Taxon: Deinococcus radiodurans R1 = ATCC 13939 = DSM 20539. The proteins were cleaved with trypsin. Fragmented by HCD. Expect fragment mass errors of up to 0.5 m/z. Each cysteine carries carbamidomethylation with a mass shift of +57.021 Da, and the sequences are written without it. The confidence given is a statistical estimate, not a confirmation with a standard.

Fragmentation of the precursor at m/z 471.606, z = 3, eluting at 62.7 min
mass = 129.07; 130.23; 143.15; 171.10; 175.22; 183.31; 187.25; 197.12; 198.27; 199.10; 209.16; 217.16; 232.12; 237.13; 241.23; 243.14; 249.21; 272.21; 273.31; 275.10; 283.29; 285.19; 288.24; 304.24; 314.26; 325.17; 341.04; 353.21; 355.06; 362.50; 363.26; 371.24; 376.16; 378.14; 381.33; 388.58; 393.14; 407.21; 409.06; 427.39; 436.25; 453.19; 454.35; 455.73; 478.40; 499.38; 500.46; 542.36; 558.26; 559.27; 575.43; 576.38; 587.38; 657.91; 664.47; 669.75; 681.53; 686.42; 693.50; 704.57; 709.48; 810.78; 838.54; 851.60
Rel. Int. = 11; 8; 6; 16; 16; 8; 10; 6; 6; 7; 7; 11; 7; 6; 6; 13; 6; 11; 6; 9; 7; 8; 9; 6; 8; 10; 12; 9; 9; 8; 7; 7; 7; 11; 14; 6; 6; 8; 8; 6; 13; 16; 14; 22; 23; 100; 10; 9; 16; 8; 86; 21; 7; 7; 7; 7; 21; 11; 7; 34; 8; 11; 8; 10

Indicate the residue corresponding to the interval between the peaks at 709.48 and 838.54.
A difference of 129.06 is observed; it matches glutamate (E), residue mass 129.04.

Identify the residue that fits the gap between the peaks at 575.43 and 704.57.
Here the gap is 129.14, a match for glutamate (E) with its residue mass of 129.04.

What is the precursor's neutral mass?
1411.796 Da [(m/z − 1.00728) × 3].

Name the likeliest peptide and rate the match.
  RLTQPLEPFVGR (confidence 0.99)

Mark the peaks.
175.22 (y1), 232.12 (y2), 288.24 (y5 2+), 314.26 (y3-NH3), 371.24 (b3), 478.40 (y4), 499.38 (b4), 500.46 (b4 iso1), 575.43 (y5), 576.38 (y5 iso1), 686.42 (y6-H2O), 704.57 (y6), 709.48 (b6), 838.54 (b7)